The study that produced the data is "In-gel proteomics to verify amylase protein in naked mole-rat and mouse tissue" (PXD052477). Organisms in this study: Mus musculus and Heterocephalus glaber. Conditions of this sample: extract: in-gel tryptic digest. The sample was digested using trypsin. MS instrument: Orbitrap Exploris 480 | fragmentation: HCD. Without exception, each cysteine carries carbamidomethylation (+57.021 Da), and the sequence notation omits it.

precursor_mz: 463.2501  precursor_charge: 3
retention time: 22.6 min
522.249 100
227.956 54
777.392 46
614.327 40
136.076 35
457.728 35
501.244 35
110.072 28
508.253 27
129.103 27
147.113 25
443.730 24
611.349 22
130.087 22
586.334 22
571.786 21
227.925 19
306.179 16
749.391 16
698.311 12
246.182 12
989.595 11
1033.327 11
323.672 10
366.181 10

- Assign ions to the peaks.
  110.07 -> immonium H | 129.10 -> y1-H2O | 130.09 -> y1-NH3 | 136.08 -> immonium Y | 147.11 -> y1 | 246.18 -> y2 | 306.18 -> y5^2+ | 457.73 -> b8^2+ | 501.24 -> b5 | 522.25 -> b9^2+ | 571.79 -> b10^2+ | 586.33 -> a6 | 611.35 -> y5 | 614.33 -> b6 | 749.39 -> a7 | 777.39 -> b7

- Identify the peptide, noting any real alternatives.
  ARSEGLYHEVVK
Match confidence: secure
Close rivals: none in contention

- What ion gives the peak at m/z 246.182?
  You are looking at y2 at m/z 246.182, which corresponds to the last 2 residues (VK), charge 1+.